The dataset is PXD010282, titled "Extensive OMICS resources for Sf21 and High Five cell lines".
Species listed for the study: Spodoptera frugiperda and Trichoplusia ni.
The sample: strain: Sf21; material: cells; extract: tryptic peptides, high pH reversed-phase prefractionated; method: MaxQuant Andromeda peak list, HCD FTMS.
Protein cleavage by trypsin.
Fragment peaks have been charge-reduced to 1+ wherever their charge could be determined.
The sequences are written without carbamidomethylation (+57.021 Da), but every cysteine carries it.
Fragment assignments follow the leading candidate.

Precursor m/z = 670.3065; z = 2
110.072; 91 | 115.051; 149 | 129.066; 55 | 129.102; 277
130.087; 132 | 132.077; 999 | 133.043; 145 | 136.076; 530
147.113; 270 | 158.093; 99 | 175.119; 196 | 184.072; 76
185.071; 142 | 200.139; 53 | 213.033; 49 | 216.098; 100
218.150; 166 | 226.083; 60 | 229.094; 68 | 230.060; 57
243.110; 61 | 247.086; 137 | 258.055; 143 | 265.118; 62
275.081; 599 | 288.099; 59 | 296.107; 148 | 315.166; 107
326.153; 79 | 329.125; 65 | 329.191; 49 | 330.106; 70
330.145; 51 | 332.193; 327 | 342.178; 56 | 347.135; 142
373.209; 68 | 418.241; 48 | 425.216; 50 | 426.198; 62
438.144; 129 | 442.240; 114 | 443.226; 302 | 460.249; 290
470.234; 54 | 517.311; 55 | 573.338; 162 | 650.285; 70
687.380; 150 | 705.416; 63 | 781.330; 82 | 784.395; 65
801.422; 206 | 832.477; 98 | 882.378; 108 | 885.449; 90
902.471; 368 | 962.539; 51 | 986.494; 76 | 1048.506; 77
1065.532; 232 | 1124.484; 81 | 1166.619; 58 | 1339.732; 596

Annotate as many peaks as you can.
147.113 (y1) | 218.150 (y2) | 332.193 (y3) | 460.249 (y4) | 573.338 (y5) | 687.380 (y6) | 801.422 (y7) | 902.471 (y8) | 1065.532 (y9) | 275.081 (b2) | 438.144 (b3) | 129.102 (y1-H2O) | 130.087 (y1-NH3) | 200.139 (y2-H2O) | 315.166 (y3-NH3) | 442.240 (y4-H2O) | 443.226 (y4-NH3) | 784.395 (y7-NH3) | 885.449 (y8-NH3) | 1048.506 (y9-NH3) | 258.055 (b2-NH3) | 247.086 (a2) | 216.098 (int(TN)) | 229.094 (int(NN)) | 243.110 (int(QN)) | 265.118 (int(YT)) | 342.178 (int(NNL)) | 470.234 (int(NNLQ)) | 133.043 (Imm-C(cam)) | 136.076 (Imm-Y)

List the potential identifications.
NCYTNNLQNAK 99%